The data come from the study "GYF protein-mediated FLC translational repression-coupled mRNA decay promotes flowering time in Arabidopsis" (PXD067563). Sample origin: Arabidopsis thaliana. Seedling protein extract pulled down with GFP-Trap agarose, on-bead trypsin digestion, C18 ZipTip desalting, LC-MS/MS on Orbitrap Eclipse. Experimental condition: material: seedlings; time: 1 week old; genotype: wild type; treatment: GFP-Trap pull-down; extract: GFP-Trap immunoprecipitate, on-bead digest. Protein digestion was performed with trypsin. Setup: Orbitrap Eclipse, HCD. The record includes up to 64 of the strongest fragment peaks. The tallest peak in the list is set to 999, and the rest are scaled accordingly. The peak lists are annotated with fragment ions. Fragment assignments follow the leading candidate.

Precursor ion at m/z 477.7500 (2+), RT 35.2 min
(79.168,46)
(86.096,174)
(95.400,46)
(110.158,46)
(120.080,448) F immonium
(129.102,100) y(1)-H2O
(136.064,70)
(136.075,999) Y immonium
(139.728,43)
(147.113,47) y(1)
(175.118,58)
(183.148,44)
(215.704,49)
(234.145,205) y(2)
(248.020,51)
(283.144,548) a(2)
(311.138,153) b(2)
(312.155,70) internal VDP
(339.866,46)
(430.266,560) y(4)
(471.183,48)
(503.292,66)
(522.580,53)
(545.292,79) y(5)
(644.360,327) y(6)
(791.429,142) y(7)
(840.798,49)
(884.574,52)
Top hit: YFVDPVSK
Probability: 99%
Other candidates: none
Molecular formula: C46H67N9O13; Calculated mass: 953.4858 Da; Mass error: -0.4 ppm; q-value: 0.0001; Stretches of unproven order: P5-V6